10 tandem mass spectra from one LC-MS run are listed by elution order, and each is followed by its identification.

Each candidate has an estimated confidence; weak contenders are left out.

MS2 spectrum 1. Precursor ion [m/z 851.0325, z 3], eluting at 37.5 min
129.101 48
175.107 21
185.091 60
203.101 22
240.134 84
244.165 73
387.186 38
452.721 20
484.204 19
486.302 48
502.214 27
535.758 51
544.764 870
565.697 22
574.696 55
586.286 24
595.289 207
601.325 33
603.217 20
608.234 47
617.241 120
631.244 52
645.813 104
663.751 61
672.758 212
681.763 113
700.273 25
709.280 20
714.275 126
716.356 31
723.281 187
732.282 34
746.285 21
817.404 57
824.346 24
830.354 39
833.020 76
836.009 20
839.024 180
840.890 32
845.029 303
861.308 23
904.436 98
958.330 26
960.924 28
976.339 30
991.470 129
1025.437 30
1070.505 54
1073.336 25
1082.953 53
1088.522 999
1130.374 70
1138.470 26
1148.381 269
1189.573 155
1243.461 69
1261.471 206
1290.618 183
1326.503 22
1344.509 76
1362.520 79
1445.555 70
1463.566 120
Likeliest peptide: EKEDEDDDDGITTPSSTDDNKPK
Chance of being right: 0.99
Close rivals: -
Precursor mass error: +1.1 ppm; Measured neutral mass: 2550.076 Da
Peak annotations:
129.101 48 y1-H2O
175.107 21 TT-CO internal
185.091 60 b3-H2O++
203.101 22 TT internal
240.134 84 b2-H2O
244.165 73 y2
387.186 38 b3
452.721 20 y8++
484.204 19 b4-H2O
486.302 48 y4
502.214 27 b4
535.758 51 y10-H2O++
544.764 870 y10++
565.697 22 b10-H2O++
574.696 55 b10++
586.286 24 y11-H2O++
595.289 207 y11++
601.325 33 y5
603.217 20 ?
608.234 47 ?
617.241 120 ?
631.244 52 b11++
645.813 104 y12++
663.751 61 ?
672.758 212 b12-H2O++
681.763 113 b12++
700.273 25 ?
709.280 20 ?
714.275 126 ?
716.356 31 y6
723.281 187 b13-H2O++
732.282 34 b13++
746.285 21 b6
817.404 57 y7
824.346 24 ?
830.354 39 ?
833.020 76 ?
836.009 20 ?
839.024 180 ?
840.890 32 ?
845.029 303 precursor-H2O+++
861.308 23 b7
904.436 98 y8
958.330 26 b8-H2O
960.924 28 y18++
976.339 30 b8
991.470 129 y9
1025.437 30 y19++
1070.505 54 y10-H2O
1073.336 25 ?
1082.953 53 y20++
1088.522 999 y10
1130.374 70 b10-H2O
1138.470 26 y21-H2O++
1148.381 269 b10
1189.573 155 y11
1243.461 69 b11-H2O
1261.471 206 b11
1290.618 183 y12
1326.503 22 ?
1344.509 76 b12-H2O
1362.520 79 b12
1445.555 70 b13-H2O
1463.566 120 b13

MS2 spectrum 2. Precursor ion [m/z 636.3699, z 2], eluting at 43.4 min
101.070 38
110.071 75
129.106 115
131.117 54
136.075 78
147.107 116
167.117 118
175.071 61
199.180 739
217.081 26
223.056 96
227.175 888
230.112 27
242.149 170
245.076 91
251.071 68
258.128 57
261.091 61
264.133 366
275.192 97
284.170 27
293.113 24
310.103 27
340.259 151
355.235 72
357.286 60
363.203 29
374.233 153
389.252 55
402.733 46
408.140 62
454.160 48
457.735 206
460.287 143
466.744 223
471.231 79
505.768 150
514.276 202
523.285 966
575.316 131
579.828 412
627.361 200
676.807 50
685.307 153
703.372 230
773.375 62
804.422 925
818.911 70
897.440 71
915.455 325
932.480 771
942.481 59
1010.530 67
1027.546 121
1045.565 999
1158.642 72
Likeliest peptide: LLLQTQDANKK
Chance of being right: 0.99
Close rivals: -
Precursor mass error: +0.6 ppm; Measured neutral mass: 1270.725 Da
Peak annotations:
101.070 38 Imm-Q
110.071 75 ?
129.106 115 ?
131.117 54 ?
136.075 78 ?
147.107 116 ?
167.117 118 ?
175.071 61 ?
199.180 739 a2
217.081 26 ?
223.056 96 ?
227.175 888 b2
230.112 27 QT internal
242.149 170 LQ internal
245.076 91 ?
251.071 68 ?
258.128 57 ?
261.091 61 ?
264.133 366 ?
275.192 97 ?
284.170 27 ?
293.113 24 ?
310.103 27 ?
340.259 151 b3
355.235 72 LLQ internal
357.286 60 ?
363.203 29 ?
374.233 153 ?
389.252 55 y3
402.733 46 ?
408.140 62 ?
454.160 48 ?
457.735 206 y8-H2O++
460.287 143 y4
466.744 223 y8++
471.231 79 ?
505.768 150 ?
514.276 202 y9-H2O++
523.285 966 y9++
575.316 131 y5
579.828 412 y10++
627.361 200 precursor-H2O++
676.807 50 ?
685.307 153 ?
703.372 230 y6
773.375 62 ?
804.422 925 y7
818.911 70 ?
897.440 71 ?
915.455 325 y8-NH3
932.480 771 y8
942.481 59 ?
1010.530 67 ?
1027.546 121 y9-H2O
1045.565 999 y9
1158.642 72 y10

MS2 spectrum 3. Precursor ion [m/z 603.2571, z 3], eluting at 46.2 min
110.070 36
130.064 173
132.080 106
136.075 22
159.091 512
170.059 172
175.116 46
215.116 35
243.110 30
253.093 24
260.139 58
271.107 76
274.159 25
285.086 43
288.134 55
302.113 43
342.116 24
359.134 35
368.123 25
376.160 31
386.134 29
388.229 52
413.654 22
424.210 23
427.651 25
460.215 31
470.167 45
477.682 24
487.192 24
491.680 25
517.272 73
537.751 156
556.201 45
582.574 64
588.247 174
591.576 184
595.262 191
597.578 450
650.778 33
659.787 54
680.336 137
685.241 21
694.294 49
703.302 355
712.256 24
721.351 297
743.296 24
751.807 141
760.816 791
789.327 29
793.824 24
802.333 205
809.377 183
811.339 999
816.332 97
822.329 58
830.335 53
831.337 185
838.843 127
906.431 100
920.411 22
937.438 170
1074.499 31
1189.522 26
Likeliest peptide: WTDSEDHQEYENVR
Chance of being right: 0.99
Close rivals: -
Precursor mass error: +2.7 ppm; Measured neutral mass: 1806.749 Da
Peak annotations:
110.070 36 Imm-H
130.064 173 ?
132.080 106 ?
136.075 22 Imm-Y
159.091 512 Imm-W
170.059 172 ?
175.116 46 ?
215.116 35 ?
243.110 30 ?
253.093 24 DH internal
260.139 58 a2
271.107 76 ?
274.159 25 ?
285.086 43 ?
288.134 55 b2
302.113 43 ?
342.116 24 ?
359.134 35 ?
368.123 25 ?
376.160 31 ?
386.134 29 ?
388.229 52 y3
413.654 22 ?
424.210 23 ?
427.651 25 ?
460.215 31 y7-H2O++
470.167 45 ?
477.682 24 ?
487.192 24 ?
491.680 25 b8-NH3++
517.272 73 y4
537.751 156 y8++
556.201 45 b9-NH3++
582.574 64 ?
588.247 174 ?
591.576 184 ?
595.262 191 y9++
597.578 450 precursor-NH3+++
650.778 33 y10-H2O++
659.787 54 y10++
680.336 137 y5
685.241 21 ?
694.294 49 y11-H2O++
703.302 355 y11++
712.256 24 ?
721.351 297 ?
743.296 24 ?
751.807 141 y12-H2O++
760.816 791 y12++
789.327 29 ?
793.824 24 ?
802.333 205 y13-H2O++
809.377 183 y6
811.339 999 y13++
816.332 97 ?
822.329 58 ?
830.335 53 ?
831.337 185 ?
838.843 127 ?
906.431 100 ?
920.411 22 y7-NH3
937.438 170 y7
1074.499 31 y8
1189.522 26 y9

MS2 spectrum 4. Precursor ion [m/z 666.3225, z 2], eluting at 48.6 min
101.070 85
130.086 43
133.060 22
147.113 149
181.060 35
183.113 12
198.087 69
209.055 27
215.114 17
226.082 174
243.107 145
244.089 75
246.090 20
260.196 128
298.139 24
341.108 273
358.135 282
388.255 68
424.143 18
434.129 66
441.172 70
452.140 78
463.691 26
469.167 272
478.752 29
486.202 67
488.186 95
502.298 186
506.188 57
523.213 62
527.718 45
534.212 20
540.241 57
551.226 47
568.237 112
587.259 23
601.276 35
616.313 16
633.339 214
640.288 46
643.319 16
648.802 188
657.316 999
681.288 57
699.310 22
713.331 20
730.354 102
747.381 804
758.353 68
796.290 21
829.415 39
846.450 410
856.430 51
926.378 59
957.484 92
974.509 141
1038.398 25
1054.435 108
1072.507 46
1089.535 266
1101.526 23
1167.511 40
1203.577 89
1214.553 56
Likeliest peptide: QNDQVNMNQIK
Chance of being right: 0.99
Close rivals: -
Precursor mass error: +0.4 ppm; Measured neutral mass: 1330.630 Da
Peak annotations:
101.070 85 a1
130.086 43 y1-NH3
133.060 22 ?
147.113 149 y1
181.060 35 ?
183.113 12 ?
198.087 69 ?
209.055 27 ?
215.114 17 a2
226.082 174 b2-NH3
243.107 145 b2
244.089 75 ?
246.090 20 NM internal
260.196 128 y2
298.139 24 ?
341.108 273 b3-NH3
358.135 282 b3
388.255 68 y3
424.143 18 ?
434.129 66 ?
441.172 70 ?
452.140 78 ?
463.691 26 ?
469.167 272 b4-NH3
478.752 29 ?
486.202 67 ?
488.186 95 ?
502.298 186 y4
506.188 57 ?
523.213 62 ?
527.718 45 ?
534.212 20 ?
540.241 57 ?
551.226 47 ?
568.237 112 b5-NH3
587.259 23 ?
601.276 35 ?
616.313 16 y5-NH3
633.339 214 y5
640.288 46 ?
643.319 16 ?
648.802 188 ?
657.316 999 precursor-H2O++
681.288 57 b6-H2O
699.310 22 b6
713.331 20 ?
730.354 102 y6-NH3
747.381 804 y6
758.353 68 ?
796.290 21 ?
829.415 39 ?
846.450 410 y7
856.430 51 ?
926.378 59 b8-H2O
957.484 92 y8-NH3
974.509 141 y8
1038.398 25 ?
1054.435 108 b9-H2O
1072.507 46 y9-NH3
1089.535 266 y9
1101.526 23 ?
1167.511 40 b10-H2O
1203.577 89 y10
1214.553 56 ?

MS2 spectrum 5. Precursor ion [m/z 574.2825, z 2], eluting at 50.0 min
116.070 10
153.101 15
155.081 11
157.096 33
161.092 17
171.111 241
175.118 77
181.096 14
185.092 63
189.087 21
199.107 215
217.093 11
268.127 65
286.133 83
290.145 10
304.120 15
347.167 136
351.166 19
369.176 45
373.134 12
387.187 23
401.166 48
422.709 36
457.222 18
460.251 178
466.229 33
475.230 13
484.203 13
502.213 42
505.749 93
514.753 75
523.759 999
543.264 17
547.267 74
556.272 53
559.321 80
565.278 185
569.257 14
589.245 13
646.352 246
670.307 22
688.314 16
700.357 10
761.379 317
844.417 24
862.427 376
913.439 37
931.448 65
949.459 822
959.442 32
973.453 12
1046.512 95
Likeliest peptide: TPSTDSVLGDR
Chance of being right: 0.99
Close rivals: -
Precursor mass error: -1.1 ppm; Measured neutral mass: 1146.550 Da
Peak annotations:
116.070 10 ?
153.101 15 ?
155.081 11 ?
157.096 33 PS-CO internal
161.092 17 ST-CO internal
171.111 241 a2
175.118 77 y1
181.096 14 b2-H2O
185.092 63 PS internal
189.087 21 ST internal
199.107 215 b2
217.093 11 ?
268.127 65 b3-H2O
286.133 83 ?
290.145 10 y2
304.120 15 ?
347.167 136 y3
351.166 19 ?
369.176 45 b4-H2O
373.134 12 ?
387.187 23 b4
401.166 48 PSTD internal
422.709 36 y8-H2O++
457.222 18 ?
460.251 178 y4
466.229 33 y9-H2O++
475.230 13 y9++
484.203 13 b5-H2O
502.213 42 b5
505.749 93 ?
514.753 75 y10-H2O++
523.759 999 y10++
543.264 17 ?
547.267 74 ?
556.272 53 ?
559.321 80 y5
565.278 185 precursor-H2O++
569.257 14 ?
589.245 13 b6
646.352 246 y6
670.307 22 b7-H2O
688.314 16 b7
700.357 10 ?
761.379 317 y7
844.417 24 y8-H2O
862.427 376 y8
913.439 37 ?
931.448 65 y9-H2O
949.459 822 y9
959.442 32 ?
973.453 12 b10
1046.512 95 y10

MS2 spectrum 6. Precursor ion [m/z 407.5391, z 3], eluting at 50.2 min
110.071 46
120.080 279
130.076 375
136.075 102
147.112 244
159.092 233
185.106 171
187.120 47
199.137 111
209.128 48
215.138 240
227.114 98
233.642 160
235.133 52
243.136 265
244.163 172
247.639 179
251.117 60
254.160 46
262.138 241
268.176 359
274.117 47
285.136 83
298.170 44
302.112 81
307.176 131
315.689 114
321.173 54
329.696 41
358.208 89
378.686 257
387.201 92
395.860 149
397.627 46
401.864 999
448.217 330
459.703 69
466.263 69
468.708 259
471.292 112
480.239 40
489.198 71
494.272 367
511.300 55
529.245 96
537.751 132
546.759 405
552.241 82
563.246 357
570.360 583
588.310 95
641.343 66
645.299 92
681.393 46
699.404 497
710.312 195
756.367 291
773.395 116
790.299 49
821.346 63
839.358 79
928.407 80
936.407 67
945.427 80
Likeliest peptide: KRPEFDWDK
Chance of being right: 0.99
Close rivals: -
Precursor mass error: -2.5 ppm; Measured neutral mass: 1219.595 Da
Peak annotations:
110.071 46 ?
120.080 279 Imm-F
130.076 375 ?
136.075 102 ?
147.112 244 y1
159.092 233 Imm-W
185.106 171 ?
187.120 47 ?
199.137 111 ?
209.128 48 ?
215.138 240 ?
227.114 98 ?
233.642 160 ?
235.133 52 ?
243.136 265 ?
244.163 172 ?
247.639 179 b4-NH3++
251.117 60 ?
254.160 46 RP internal
262.138 241 y2
268.176 359 b2-NH3
274.117 47 DW-CO internal
285.136 83 ?
298.170 44 ?
302.112 81 DW internal
307.176 131 ?
315.689 114 ?
321.173 54 b5-NH3++
329.696 41 ?
358.208 89 ?
378.686 257 b6-NH3++
387.201 92 b6++
395.860 149 ?
397.627 46 ?
401.864 999 precursor-NH3+++
448.217 330 y3
459.703 69 y7-H2O++
466.263 69 ?
468.708 259 y7++
471.292 112 ?
480.239 40 b7++
489.198 71 PEFD internal
494.272 367 b4-NH3
511.300 55 b4
529.245 96 b8-NH3++
537.751 132 b8++
546.759 405 y8++
552.241 82 ?
563.246 357 y4
570.360 583 ?
588.310 95 ?
641.343 66 b5-NH3
645.299 92 ?
681.393 46 ?
699.404 497 ?
710.312 195 y5
756.367 291 b6-NH3
773.395 116 b6
790.299 49 PEFDWD internal
821.346 63 y6-H2O
839.358 79 y6
928.407 80 ?
936.407 67 y7
945.427 80 ?

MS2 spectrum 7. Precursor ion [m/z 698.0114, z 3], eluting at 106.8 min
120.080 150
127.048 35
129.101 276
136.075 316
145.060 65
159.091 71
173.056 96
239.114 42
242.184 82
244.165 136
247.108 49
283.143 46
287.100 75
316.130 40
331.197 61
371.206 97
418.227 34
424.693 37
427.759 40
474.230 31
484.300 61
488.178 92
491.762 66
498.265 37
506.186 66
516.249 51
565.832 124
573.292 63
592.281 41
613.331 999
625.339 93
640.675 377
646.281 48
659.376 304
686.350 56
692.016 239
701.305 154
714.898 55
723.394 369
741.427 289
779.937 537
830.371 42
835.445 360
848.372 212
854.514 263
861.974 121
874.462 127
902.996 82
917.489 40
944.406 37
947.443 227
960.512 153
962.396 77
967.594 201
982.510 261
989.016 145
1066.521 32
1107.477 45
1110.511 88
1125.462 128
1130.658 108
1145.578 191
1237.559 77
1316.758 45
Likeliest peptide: HTEWFFVYFGYSRPQK
Chance of being right: 0.90
Close rivals: -
Precursor mass error: +5.8 ppm; Measured neutral mass: 2091.012 Da
Peak annotations:
120.080 150 Imm-F
127.048 35 ?
129.101 276 y1-H2O
136.075 316 Imm-Y
145.060 65 ?
159.091 71 Imm-W
173.056 96 ?
239.114 42 b2
242.184 82 ?
244.165 136 ?
247.108 49 ?
283.143 46 ?
287.100 75 ?
316.130 40 ?
331.197 61 ?
371.206 97 ?
418.227 34 y7++
424.693 37 b6++
427.759 40 ?
474.230 31 b7++
484.300 61 ?
488.178 92 ?
491.762 66 y8++
498.265 37 ?
506.186 66 ?
516.249 51 ?
565.832 124 ?
573.292 63 y9++
592.281 41 ?
613.331 999 ?
625.339 93 ?
640.675 377 ?
646.281 48 ?
659.376 304 ?
686.350 56 ?
692.016 239 precursor-H2O+++
701.305 154 b5
714.898 55 ?
723.394 369 ?
741.427 289 ?
779.937 537 ?
830.371 42 b6-H2O
835.445 360 y7
848.372 212 b6
854.514 263 ?
861.974 121 ?
874.462 127 ?
902.996 82 ?
917.489 40 ?
944.406 37 ?
947.443 227 b7
960.512 153 ?
962.396 77 ?
967.594 201 ?
982.510 261 y8
989.016 145 ?
1066.521 32 ?
1107.477 45 ?
1110.511 88 b8
1125.462 128 ?
1130.658 108 ?
1145.578 191 y9
1237.559 77 ?
1316.758 45 ?

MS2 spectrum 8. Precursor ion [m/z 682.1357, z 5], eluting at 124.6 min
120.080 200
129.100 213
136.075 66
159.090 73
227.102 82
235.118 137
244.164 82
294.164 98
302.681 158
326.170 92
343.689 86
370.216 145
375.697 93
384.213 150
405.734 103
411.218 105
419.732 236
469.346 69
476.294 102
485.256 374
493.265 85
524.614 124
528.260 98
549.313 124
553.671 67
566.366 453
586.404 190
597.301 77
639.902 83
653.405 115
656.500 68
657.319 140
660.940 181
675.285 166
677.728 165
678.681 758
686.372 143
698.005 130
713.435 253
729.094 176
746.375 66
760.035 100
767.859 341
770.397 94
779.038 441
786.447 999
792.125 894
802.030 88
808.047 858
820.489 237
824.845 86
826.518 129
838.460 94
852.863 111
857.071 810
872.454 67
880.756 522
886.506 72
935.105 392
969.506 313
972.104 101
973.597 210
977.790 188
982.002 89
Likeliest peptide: KLPHQYAFSGWFRWSAMSQEPWHNIFR
Chance of being right: 0.99
Close rivals: -
Precursor mass error: +0.4 ppm; Measured neutral mass: 3405.642 Da
Peak annotations:
120.080 200 Imm-F
129.100 213 ?
136.075 66 Imm-Y
159.090 73 Imm-W
227.102 82 EP internal
235.118 137 PH internal
244.164 82 ?
294.164 98 ?
302.681 158 b5++
326.170 92 ?
343.689 86 y5++
370.216 145 ?
375.697 93 b6-NH3++
384.213 150 b6++
405.734 103 ?
411.218 105 b7-NH3++
419.732 236 b7++
469.346 69 ?
476.294 102 b4
485.256 374 y7++
493.265 85 b8++
524.614 124 ?
528.260 98 ?
549.313 124 y4
553.671 67 ?
566.366 453 ?
586.404 190 ?
597.301 77 ?
639.902 83 ?
653.405 115 ?
656.500 68 ?
657.319 140 y10++
660.940 181 ?
675.285 166 ?
677.728 165 ?
678.681 758 ?
686.372 143 y5
698.005 130 y16+++
713.435 253 ?
729.094 176 ?
746.375 66 ?
760.035 100 y17+++
767.859 341 ?
770.397 94 ?
779.038 441 y18+++
786.447 999 ?
792.125 894 ?
802.030 88 ?
808.047 858 y19+++
820.489 237 ?
824.845 86 ?
826.518 129 ?
838.460 94 b7
852.863 111 ?
857.071 810 y20+++
872.454 67 y6
880.756 522 y21+++
886.506 72 ?
935.105 392 y22+++
969.506 313 y7
972.104 101 ?
973.597 210 ?
977.790 188 y23+++
982.002 89 ?

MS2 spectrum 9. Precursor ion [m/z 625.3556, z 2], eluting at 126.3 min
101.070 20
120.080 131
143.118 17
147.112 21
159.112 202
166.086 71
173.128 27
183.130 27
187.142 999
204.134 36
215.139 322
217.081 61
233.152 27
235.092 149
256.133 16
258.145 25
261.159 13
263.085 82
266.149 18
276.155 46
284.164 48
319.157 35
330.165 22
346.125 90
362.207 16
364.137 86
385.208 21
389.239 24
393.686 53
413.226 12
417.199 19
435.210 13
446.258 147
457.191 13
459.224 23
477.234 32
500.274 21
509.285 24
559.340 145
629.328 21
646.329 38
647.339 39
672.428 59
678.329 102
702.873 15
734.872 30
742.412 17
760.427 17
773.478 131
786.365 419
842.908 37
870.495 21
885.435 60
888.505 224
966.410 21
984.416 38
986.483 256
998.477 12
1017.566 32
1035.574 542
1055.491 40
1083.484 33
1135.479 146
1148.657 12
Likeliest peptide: TLFDTILGIEK
Chance of being right: 0.99
Close rivals: -
Precursor mass error: +0.1 ppm; Measured neutral mass: 1248.697 Da
Peak annotations:
101.070 20 ?
120.080 131 Imm-F
143.118 17 ?
147.112 21 y1
159.112 202 ?
166.086 71 ?
173.128 27 ?
183.130 27 ?
187.142 999 a2
204.134 36 ?
215.139 322 b2
217.081 61 DT internal
233.152 27 ?
235.092 149 ?
256.133 16 ?
258.145 25 y2-H2O
261.159 13 LF internal
263.085 82 ?
266.149 18 ?
276.155 46 y2
284.164 48 ?
319.157 35 ?
330.165 22 DTI internal
346.125 90 ?
362.207 16 b3
364.137 86 ?
385.208 21 ?
389.239 24 y3
393.686 53 ?
413.226 12 ?
417.199 19 ?
435.210 13 ?
446.258 147 y4
457.191 13 ?
459.224 23 b4-H2O
477.234 32 b4
500.274 21 ?
509.285 24 y9-H2O++
559.340 145 y5
629.328 21 ?
646.329 38 ?
647.339 39 ?
672.428 59 y6
678.329 102 ?
702.873 15 ?
734.872 30 ?
742.412 17 ?
760.427 17 ?
773.478 131 y7
786.365 419 ?
842.908 37 ?
870.495 21 y8-H2O
885.435 60 ?
888.505 224 y8
966.410 21 ?
984.416 38 ?
986.483 256 ?
998.477 12 ?
1017.566 32 y9-H2O
1035.574 542 y9
1055.491 40 ?
1083.484 33 ?
1135.479 146 ?
1148.657 12 y10

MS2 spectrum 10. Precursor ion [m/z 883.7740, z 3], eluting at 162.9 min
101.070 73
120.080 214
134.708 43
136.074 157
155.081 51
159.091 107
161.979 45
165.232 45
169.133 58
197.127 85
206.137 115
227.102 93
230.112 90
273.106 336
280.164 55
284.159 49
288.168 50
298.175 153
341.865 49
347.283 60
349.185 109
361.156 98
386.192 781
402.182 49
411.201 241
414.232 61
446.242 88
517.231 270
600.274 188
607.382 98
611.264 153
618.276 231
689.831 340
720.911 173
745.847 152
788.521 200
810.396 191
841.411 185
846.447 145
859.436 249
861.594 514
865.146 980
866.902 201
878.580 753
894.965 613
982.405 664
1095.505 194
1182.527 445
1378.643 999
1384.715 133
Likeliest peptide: [+42.0106]-DILM[+15.9949]TQTPLSLPVSLGDQASISC[+45.9877]R
Chance of being right: 0.90
Close rivals: -
Precursor mass error: +5.4 ppm; Measured neutral mass: 2648.300 Da
Peak annotations:
101.070 73 Imm-Q
120.080 214 ?
134.708 43 ?
136.074 157 ?
155.081 51 ?
159.091 107 ?
161.979 45 ?
165.232 45 ?
169.133 58 ?
197.127 85 ?
206.137 115 ?
227.102 93 ?
230.112 90 ?
273.106 336 ?
280.164 55 PLS-H2O internal
284.159 49 PVS internal
288.168 50 ?
298.175 153 PLS internal
341.865 49 ?
347.283 60 ?
349.185 109 ?
361.156 98 ?
386.192 781 ?
402.182 49 ?
411.201 241 ?
414.232 61 ?
446.242 88 ?
517.231 270 ?
600.274 188 ?
607.382 98 PLSLPV internal
611.264 153 y5
618.276 231 ?
689.831 340 y13++
720.911 173 ?
745.847 152 ?
788.521 200 ?
810.396 191 ?
841.411 185 ?
846.447 145 ?
859.436 249 ?
861.594 514 ?
865.146 980 ?
866.902 201 ?
878.580 753 ?
894.965 613 y17++
982.405 664 y9
1095.505 194 y10
1182.527 445 y11
1378.643 999 y13
1384.715 133 ?

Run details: The digestion used trypsin. Spectra from LTQ Orbitrap Elite.